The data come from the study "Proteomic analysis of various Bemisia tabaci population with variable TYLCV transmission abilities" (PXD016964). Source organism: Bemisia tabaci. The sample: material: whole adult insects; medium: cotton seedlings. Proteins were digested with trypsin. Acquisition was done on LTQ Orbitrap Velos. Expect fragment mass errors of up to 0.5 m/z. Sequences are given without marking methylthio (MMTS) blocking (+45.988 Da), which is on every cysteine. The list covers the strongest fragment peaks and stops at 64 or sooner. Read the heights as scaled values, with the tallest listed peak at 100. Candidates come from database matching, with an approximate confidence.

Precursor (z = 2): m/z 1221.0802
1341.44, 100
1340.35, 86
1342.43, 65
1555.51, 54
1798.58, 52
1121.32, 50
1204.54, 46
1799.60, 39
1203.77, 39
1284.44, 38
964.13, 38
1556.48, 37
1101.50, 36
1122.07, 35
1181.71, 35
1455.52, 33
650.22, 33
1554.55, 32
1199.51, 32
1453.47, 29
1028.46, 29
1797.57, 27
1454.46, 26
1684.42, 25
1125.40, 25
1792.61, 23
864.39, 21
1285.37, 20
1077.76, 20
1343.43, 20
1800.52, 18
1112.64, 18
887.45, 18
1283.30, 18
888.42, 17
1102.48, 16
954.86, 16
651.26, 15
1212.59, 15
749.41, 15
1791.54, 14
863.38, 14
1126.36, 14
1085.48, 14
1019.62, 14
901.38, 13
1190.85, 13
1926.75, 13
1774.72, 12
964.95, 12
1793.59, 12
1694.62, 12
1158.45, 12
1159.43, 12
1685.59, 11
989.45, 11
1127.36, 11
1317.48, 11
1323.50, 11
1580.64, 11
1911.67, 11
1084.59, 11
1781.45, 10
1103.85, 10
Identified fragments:
* 650.22 = y6
* 651.26 = y6 isotope
* 749.41 = y7
* 863.38 = y8
* 887.45 = b8
* 1084.59 = b10-NH3
* 1101.50 = b10
* 1102.48 = b10 isotope
* 1121.32 = y21++
* 1125.40 = y10
* 1126.36 = y10 isotope
* 1158.45 = b11
* 1283.30 = y12
* 1323.50 = y13-NH3
* 1340.35 = y13
* 1453.47 = y14
* 1454.46 = y14 isotope
* 1554.55 = y15
* 1774.72 = b17-NH3
* 1791.54 = b17
* 1797.57 = y17
Peptide matches: {"TVSVEKNETLGGTCLNVGCIPSK": "very strong, 99%"}
Modifications: only the fixed ones
Mass error: -0.5 ppm
Matched intensity: 32%
Backbone bonds with an ion: 10 of 22
Protein match: Dihydrolipoyl dehydrogenase (BEMITA_LOCUS11262, A0A7S5HGS6)
Residues: 64-86
Taxon: Bemisia tabaci
Order not shown by the fragments: T1-V2, S3-K6, N7-E8, G12-T13, C14-L15, G18-K23